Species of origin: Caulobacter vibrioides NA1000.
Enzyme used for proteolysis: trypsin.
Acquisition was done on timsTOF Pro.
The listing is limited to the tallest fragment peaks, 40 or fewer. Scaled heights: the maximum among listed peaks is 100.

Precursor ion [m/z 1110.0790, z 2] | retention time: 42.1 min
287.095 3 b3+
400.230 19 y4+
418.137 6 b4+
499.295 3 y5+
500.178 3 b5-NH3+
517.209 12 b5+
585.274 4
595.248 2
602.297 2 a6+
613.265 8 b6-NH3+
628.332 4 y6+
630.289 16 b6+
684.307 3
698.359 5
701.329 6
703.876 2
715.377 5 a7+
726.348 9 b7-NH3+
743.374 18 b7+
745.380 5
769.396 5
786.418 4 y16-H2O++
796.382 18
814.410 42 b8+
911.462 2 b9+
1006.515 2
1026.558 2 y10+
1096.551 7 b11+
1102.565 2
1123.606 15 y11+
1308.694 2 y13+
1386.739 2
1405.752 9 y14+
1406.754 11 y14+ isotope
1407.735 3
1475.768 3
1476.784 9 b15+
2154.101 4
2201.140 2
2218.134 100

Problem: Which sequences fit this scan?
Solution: {"NGDMVLLAPGQPGIIDEVPAGR": 0.99}

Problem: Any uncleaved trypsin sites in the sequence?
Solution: None present.

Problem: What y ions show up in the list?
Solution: y4, y5, y6, y10, y11, y13 and y14.